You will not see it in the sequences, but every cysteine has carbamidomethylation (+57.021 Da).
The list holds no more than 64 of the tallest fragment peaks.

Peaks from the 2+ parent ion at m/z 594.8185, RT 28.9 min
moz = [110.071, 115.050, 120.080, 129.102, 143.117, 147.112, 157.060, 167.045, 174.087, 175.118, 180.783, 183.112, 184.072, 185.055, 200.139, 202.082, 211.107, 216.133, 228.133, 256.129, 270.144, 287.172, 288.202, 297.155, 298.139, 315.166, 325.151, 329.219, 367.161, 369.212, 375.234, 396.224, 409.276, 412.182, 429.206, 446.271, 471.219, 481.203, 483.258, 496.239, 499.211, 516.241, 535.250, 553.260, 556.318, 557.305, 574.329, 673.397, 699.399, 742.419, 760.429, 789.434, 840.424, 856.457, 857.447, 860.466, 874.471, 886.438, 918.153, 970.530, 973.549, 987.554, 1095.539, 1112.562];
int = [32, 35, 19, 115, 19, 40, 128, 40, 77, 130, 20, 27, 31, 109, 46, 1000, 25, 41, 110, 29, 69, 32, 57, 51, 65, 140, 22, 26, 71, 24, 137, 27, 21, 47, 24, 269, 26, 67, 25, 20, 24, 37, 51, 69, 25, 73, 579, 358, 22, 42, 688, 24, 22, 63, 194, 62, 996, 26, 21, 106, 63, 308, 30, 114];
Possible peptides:
- SNLNSVQASLR: very high
Bonds covered: 9 of 10; Protein match: Efflux transporter, RND family, MFP subunit (Fjoh_0906, A5FLI1); Observed mass: 1187.622 Da; Order not shown by the fragments: S1-N2
Fragment assignments: a(2)+ 174.09, y(1)+ 175.12, b(2)-H2O+ 184.07, b(2)-NH3+ 185.06, internal NL-CO 200.14, b(2)+ 202.08, internal NL 228.13, a(3)+ 287.17, y(2)+ 288.20, b(3)-H2O+ 297.16, b(3)-NH3+ 298.14, b(3)+ 315.17, y(3)+ 375.23, b(4)-NH3+ 412.18, b(4)+ 429.21, y(4)+ 446.27, b(5)-NH3+ 499.21, b(5)+ 516.24, y(5)-H2O+ 556.32, y(5)-NH3+ 557.31, y(5)+ 574.33, y(6)+ 673.40, y(7)-H2O+ 742.42, y(7)+ 760.43, y(8)-H2O+ 856.46, y(8)-NH3+ 857.45, y(8)+ 874.47, y(9)-NH3+ 970.53, y(9)+ 987.55

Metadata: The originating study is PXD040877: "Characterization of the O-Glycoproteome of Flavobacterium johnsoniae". Origin (species): Flavobacterium johnsoniae UW101. The sample: strain: UW101; extract: SDS-PAGE gel bands, trypsin digest. The digestion used trypsin. The mass spectrometer used for acquisition was Orbitrap Fusion Lumos.